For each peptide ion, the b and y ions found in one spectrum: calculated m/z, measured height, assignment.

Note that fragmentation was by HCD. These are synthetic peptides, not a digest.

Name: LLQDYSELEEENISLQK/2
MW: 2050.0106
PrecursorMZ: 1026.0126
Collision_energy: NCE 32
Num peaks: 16
147.113 7 y1
227.175 50 b2
275.171 26 y2
355.234 21 b3
388.255 29 y3
470.261 27 b4
475.287 100 y4
702.414 29 y6
831.457 33 y7
960.500 59 y8
962.483 17 b8
1089.542 55 y9
1202.626 44 y10
1331.669 32 y11
1418.701 68 y12
1581.764 22 y13

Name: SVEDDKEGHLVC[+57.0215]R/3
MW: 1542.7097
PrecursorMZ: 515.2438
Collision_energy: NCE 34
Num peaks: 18
175.119 24 y1
187.108 45 b2
316.150 2 b3
335.150 29 y2
342.684 7 y5(2+)
371.195 10 y6(2+)
434.218 46 y3
435.716 4 y7(2+)
499.764 39 y8(2+)
547.302 66 y4
557.277 50 y9(2+)
614.791 45 y10(2+)
679.312 100 y11(2+)
684.361 29 y5
728.846 3 y12(2+)
741.382 97 y6
870.425 63 y7
998.520 3 y8

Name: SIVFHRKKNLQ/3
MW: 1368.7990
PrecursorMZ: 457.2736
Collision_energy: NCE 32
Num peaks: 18
147.076 43 y1
201.123 24 b2
260.160 8 y2
300.192 2 b3
374.203 2 y3
447.260 3 b4
462.280 19 y7(2+)
498.809 6 b8(2+)
502.298 3 y4
535.815 37 y8(2+)
584.319 2 b5
585.349 100 y9(2+)
612.372 12 b10(2+)
630.393 4 y5
641.891 5 y10(2+)
740.420 2 b6
786.494 5 y6
923.553 7 y7

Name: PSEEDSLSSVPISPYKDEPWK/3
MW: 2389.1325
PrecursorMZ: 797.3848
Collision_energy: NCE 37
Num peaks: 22
147.113 47 y1
185.092 68 b2
314.135 44 b3
333.192 29 y2
430.245 99 y3
443.177 59 b4
531.766 21 y8(2+)
558.204 90 b5
559.287 36 y4
575.282 38 y9(2+)
645.236 75 b6
674.314 42 y5
680.351 32 y11(2+)
758.320 25 b7
802.409 53 y6
845.352 13 b8
965.473 23 y7
1031.453 5 b10
1062.526 100 y8
1149.557 78 y9
1262.642 17 y10
1359.694 85 y11

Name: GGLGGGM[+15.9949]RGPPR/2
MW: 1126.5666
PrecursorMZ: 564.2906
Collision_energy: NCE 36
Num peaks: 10
115.050 3 b2
175.119 76 y1
228.134 28 b3
272.172 11 y2
285.156 20 b4
369.224 51 y3
399.199 3 b6
426.246 100 y4
702.335 5 b8
759.357 13 b9

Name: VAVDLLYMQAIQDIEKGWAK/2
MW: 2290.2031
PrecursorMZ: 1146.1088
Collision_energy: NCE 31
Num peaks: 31
147.113 10 y1
171.113 34 b2
218.150 30 y2
270.181 10 b3
385.208 57 b4
404.229 17 y3
461.251 62 y4
498.292 86 b5
589.346 55 y5
611.376 73 b6
718.388 44 y6
759.393 7 y13(2+)
774.440 44 b7
831.472 37 y7
840.924 23 y14(2+)
897.466 19 y15(2+)
905.480 19 b8
946.499 41 y8
954.008 18 y16(2+)
1011.522 89 y17(2+)
1033.539 16 b9
1061.056 15 y18(2+)
1074.558 57 y9
1104.576 29 b10
1187.642 57 y10
1217.660 9 b11
1258.679 76 y11
1386.738 63 y12
1517.778 100 y13
1680.841 88 y14
1793.925 23 y15

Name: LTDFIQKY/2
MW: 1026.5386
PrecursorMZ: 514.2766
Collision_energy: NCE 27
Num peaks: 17
182.081 14 y1
215.139 45 b2
310.176 28 y2
330.166 12 b3
349.697 1 y5(2+)
407.211 1 y6(2+)
423.740 1 b7(2+)
438.235 19 y3
457.735 4 y7(2+)
477.234 15 b4
551.319 18 y4
590.318 5 b5
698.387 26 y5
718.377 5 b6
813.414 100 y6
846.472 4 b7
914.462 63 y7

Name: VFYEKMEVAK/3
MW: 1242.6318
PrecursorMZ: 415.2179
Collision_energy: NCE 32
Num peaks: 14
147.113 100 y1
218.150 56 y2
247.144 12 b2
317.218 21 y3
353.202 10 y6(2+)
417.723 6 y7(2+)
446.261 23 y4
499.255 46 y8(2+)
572.789 22 y9(2+)
577.301 53 y5
705.396 63 y6
834.439 60 y7
927.428 5 b7
997.502 11 y8

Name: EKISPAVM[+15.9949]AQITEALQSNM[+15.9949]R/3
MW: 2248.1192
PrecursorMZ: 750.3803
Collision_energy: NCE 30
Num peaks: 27
175.119 11 y1
258.145 15 b2
371.229 13 b3
436.197 23 y3
436.731 11 b8(2+)
458.261 24 b4
482.729 11 y8(2+)
523.229 92 y4
536.279 22 b10(2+)
592.821 20 b11(2+)
626.351 14 b6
643.345 20 b12(2+)
651.288 100 y5
707.866 8 b13(2+)
725.419 20 b7
743.385 26 b14(2+)
764.372 72 y6
799.927 12 b15(2+)
835.409 56 y7
872.455 17 b8
896.440 10 y16(2+)
943.492 16 b9
964.452 48 y8
1065.499 72 y9
1071.550 30 b10
1178.583 27 y10
1184.634 17 b11